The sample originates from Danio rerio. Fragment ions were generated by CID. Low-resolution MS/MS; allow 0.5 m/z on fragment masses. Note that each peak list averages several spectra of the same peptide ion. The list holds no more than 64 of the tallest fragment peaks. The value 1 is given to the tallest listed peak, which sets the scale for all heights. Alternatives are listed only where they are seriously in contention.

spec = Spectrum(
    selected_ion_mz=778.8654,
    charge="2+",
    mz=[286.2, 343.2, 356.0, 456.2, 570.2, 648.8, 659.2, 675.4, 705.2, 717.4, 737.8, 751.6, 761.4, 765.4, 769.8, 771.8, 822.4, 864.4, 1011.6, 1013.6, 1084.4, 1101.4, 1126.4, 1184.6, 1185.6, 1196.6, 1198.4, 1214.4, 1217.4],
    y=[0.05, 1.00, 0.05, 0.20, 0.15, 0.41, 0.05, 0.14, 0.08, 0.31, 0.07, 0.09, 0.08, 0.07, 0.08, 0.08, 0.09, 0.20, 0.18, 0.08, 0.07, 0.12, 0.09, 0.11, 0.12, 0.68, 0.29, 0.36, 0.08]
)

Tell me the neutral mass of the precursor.
Using (m/z − 1.00728) × 2, the mass is 1555.716 Da.

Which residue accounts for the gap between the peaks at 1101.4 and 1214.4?
The peaks are 113.0 apart, matching leucine or isoleucine (L/I) with residue mass 113.1.

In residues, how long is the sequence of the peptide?
Length: 13 residues.

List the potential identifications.
1. EMLGDFM[Oxidation]FNIPAR, 99%

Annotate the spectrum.
343.2 y3 | 356.0 b3-H2O | 456.2 y4 | 570.2 y5 | 648.8 y11++ | 675.4 b6-H2O | 717.4 y6 | 769.8 prec-H2O++ | 822.4 b7-H2O | 864.4 y7 | 1011.6 y8 | 1084.4 b9-NH3 | 1101.4 b9 | 1126.4 y9 | 1196.6 b10-H2O | 1214.4 b10

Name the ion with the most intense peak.
m/z 343.2, ion y3, the last 3 residues (PAR), charge 1+.

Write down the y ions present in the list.
y3, y4, y5, y6, y7, y8, y9 and y11.

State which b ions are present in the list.
b9 and b10.

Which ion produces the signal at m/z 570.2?
The peak at m/z 570.2 is the ion y5, which here means the last 5 residues (NIPAR), charge 1+.